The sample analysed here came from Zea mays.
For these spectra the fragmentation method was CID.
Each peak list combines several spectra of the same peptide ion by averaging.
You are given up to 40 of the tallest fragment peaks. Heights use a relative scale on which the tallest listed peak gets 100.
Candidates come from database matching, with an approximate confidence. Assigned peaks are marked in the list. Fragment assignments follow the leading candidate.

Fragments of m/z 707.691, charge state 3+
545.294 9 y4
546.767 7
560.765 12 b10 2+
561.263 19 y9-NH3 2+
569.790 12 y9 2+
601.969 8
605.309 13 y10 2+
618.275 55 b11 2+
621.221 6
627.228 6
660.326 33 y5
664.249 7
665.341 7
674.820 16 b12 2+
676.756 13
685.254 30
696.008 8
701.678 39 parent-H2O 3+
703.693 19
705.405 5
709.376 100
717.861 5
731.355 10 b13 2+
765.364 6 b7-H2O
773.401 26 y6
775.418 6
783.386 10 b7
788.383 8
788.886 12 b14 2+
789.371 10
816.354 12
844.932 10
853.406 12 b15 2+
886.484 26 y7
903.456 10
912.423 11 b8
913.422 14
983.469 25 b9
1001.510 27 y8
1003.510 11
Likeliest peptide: EGTLRPEEAHDLLDELQR
Assignment confidence: 0.99
PTMs: none
Chemical formula: C89H145N27O33
Calculated monoisotopic mass: 2120.0498 Da
Explained intensity: 56%
Backbone bonds with an ion: 9 of 17